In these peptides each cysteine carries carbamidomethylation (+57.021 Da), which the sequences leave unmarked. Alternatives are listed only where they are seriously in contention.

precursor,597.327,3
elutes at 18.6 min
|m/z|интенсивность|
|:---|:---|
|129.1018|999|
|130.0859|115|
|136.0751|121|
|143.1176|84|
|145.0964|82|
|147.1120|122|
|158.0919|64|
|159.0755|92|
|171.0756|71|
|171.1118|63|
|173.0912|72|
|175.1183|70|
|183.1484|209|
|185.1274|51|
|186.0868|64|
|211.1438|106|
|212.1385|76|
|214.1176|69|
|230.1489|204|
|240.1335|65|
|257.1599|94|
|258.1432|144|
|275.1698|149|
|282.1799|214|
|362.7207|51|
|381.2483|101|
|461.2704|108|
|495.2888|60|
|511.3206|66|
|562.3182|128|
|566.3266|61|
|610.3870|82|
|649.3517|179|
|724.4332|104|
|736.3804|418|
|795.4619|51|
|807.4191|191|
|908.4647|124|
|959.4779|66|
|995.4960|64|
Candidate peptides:
- TKPIAVNASTASSTSVQK	0.99
Modified residues: none | Molecular formula: C75H132N22O28 | Theoretical neutral mass: 1788.9581 Da | Bond coverage: 13 of 17 | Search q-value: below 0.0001 | Source protein: FHA domain-containing protein (PTTT1_LOCUS43418, A0A8J9SGG3) | Measured neutral mass: 1788.959 Da | Order not fixed by the main ion series: T1-K2, P3-A5, S15-V16
Explained peaks: y1 +K 147.1120; y2 +Q 275.1698; y4 +SV 461.2704; y5 +T 562.3182; y6 +S 649.3517; y7 +S 736.3804; y8 +A 807.4191; y9 +T 908.4647; y10 +S 995.4960; b2 +TK 230.1489; b5 +PIA 511.3206; b6 +V 610.3870; b7 +N 724.4332; b7²⁺ 362.7207; b8 +A 795.4619; y1-H2O 129.1018; y1-NH3 130.0859; y2-H2O 257.1599; y2-NH3 258.1432; b2-H2O 212.1385; AV-CO internal 143.1176; TA-CO internal 145.0964; NA-CO internal 158.0919; AS internal 159.0755; AV internal 171.1118; TA internal 173.0912; PI-CO internal 183.1484; IA internal 185.1274; NA internal 186.0868; PI internal 211.1438; VN internal 214.1176; PIA internal 282.1799; PIAV internal 381.2483; PIAVN internal 495.2888; PIAVNA internal 566.3266

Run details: The specimen is from Phaeodactylum tricornutum. Recorded for this sample: material: cells. Proteins were digested with trypsin. MS instrument: Q Exactive Plus.